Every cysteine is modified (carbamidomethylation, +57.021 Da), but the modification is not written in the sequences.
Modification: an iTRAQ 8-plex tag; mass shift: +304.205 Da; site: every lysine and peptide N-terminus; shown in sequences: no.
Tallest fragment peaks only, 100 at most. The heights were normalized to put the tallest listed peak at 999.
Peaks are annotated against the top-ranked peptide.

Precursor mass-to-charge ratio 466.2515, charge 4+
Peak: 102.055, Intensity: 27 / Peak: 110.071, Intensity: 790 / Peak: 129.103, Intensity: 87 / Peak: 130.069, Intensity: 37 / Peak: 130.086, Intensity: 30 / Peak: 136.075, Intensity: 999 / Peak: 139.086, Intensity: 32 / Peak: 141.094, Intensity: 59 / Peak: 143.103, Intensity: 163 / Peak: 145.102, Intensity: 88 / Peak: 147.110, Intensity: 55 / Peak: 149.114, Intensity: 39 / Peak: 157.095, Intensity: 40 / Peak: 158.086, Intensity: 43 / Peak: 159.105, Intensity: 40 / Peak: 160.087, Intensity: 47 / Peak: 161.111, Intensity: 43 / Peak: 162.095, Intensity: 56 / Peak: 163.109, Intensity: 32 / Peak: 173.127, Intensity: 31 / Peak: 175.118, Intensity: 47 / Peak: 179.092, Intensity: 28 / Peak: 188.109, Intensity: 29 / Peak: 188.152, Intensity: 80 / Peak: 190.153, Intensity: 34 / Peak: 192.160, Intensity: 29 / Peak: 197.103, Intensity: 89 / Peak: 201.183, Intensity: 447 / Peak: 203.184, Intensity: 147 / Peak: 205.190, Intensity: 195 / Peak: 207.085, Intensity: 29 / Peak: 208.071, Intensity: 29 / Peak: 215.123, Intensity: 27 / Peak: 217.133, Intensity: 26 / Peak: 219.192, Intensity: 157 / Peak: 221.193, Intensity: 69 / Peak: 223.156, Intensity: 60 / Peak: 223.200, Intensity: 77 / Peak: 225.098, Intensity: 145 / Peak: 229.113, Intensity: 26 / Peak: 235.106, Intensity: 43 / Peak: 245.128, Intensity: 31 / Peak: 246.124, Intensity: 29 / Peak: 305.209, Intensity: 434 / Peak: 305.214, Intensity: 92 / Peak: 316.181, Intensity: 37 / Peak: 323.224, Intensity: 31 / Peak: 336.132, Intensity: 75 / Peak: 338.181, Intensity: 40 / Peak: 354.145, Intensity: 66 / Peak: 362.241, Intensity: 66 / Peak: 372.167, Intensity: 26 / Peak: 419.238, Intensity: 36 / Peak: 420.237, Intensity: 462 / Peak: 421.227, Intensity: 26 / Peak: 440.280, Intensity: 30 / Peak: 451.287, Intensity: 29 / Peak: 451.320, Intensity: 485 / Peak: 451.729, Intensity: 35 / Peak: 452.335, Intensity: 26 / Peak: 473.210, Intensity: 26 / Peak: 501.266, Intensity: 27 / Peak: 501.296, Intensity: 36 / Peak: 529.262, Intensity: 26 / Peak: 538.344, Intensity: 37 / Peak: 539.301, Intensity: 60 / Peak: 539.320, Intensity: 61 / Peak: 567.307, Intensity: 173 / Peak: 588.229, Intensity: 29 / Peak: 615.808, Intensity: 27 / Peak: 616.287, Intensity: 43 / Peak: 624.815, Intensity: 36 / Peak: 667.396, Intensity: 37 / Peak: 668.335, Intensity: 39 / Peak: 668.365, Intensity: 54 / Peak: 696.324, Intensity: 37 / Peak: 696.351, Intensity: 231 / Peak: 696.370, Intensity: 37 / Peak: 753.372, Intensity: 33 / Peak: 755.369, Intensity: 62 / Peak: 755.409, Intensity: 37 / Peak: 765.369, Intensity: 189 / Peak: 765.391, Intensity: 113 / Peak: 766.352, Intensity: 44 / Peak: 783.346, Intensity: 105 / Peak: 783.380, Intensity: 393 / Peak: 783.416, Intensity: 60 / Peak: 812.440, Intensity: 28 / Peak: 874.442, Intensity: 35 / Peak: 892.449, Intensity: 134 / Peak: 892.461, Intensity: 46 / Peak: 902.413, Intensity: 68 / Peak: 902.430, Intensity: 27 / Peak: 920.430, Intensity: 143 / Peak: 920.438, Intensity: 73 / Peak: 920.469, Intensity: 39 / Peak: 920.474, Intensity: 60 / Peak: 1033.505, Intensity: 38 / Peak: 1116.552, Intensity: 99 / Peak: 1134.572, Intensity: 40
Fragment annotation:
| m/z | ion |
|---|---|
| 102.055 | E immonium |
| 110.071 | H immonium |
| 136.075 | Y immonium |
| 197.103 | internal-SH-CO |
| 207.085 | internal-SH-H2O |
| 225.098 | internal-SH |
| 305.214 | cleaved tag |
| 338.181 | internal-SHI |
| 420.237 | b1 |
| 451.320 | y1 |
| 539.320 | a2 |
| 567.307 | b2 |
| 615.808 | b8-H2O^2 |
| 624.815 | b8^2 |
| 668.365 | a3 |
| 696.351 | b3 |
| 765.369 | b4-H2O |
| 783.380 | b4 |
| 812.440 | y4-NH3 |
| 892.449 | a5 |
| 902.430 | b5-H2O |
| 920.438 | b5 |
| 1116.552 | b7-H2O |
| 1134.572 | b7 |
Interpretation: DFESHITNYK [confident]
Mods: only the fixed ones | Calculated monoisotopic mass: 1860.9831 Da | Explained intensity: 50% | Taxon: Felis catus | Residues whose order the peaks leave open: I6-T7

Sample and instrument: Organism of origin: Felis catus. Conditions of this sample: time: 7 days post-infection. Protease used: trypsin. Acquisition instrument: TripleTOF 5600.